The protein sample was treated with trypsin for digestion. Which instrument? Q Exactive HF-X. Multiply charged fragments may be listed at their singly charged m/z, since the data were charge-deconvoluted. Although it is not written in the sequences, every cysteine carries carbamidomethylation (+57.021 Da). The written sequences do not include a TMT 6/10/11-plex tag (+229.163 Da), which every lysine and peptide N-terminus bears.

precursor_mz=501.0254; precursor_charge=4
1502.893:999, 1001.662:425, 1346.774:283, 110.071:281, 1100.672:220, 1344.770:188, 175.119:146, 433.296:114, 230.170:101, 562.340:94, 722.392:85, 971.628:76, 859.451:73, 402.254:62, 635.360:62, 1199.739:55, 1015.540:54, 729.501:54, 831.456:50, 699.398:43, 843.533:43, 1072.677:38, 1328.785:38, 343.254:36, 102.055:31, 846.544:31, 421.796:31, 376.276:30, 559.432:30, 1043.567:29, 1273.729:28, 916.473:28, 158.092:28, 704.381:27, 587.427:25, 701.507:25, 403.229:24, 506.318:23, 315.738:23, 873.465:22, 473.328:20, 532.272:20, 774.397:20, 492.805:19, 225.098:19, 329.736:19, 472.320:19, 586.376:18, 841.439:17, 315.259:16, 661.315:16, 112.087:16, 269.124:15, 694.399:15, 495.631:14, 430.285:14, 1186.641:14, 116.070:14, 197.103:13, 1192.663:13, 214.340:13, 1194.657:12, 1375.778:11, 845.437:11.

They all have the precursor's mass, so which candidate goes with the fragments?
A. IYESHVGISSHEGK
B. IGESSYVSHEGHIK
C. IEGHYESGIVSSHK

A = IYESHVGISSHEGK. Totals of matched b and y ions: 12 for A, 2 for B and 2 for C.

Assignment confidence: 99%
Marked peaks:
m/z 102.06: imm E
m/z 110.07: imm H
m/z 230.17: intact tag
m/z 315.26: a1
m/z 343.25: b1
m/z 376.28: y1
m/z 433.30: y2
m/z 506.32: b2
m/z 562.34: y3
m/z 635.36: b3
m/z 694.40: a4
m/z 699.40: y4
m/z 704.38: b4-H2O
m/z 722.39: b4
m/z 831.46: a5
m/z 841.44: b5-H2O
m/z 859.45: b5
m/z 873.47: y6
m/z 1015.54: b7
m/z 1043.57: y8